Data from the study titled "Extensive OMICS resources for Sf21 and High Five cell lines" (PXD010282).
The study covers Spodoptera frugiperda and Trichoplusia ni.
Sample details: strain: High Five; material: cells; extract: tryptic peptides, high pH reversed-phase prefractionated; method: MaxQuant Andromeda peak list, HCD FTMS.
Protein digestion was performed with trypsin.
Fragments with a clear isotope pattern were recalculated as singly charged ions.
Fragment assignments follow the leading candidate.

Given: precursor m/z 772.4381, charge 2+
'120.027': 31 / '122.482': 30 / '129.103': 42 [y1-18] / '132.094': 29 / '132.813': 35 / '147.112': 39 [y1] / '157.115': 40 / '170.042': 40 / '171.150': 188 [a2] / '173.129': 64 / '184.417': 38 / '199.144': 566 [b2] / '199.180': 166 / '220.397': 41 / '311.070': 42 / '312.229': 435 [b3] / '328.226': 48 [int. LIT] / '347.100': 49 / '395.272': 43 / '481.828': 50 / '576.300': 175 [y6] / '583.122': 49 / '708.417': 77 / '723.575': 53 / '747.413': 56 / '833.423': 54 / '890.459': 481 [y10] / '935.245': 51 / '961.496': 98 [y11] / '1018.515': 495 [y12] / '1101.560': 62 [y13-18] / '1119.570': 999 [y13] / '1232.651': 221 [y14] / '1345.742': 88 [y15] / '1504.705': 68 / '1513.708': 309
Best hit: VVLITGAGSGIGEATAK 0.99
Calculated mass: 1542.8617 Da; Error: -0.0 ppm; Measured neutral mass: 1542.862 Da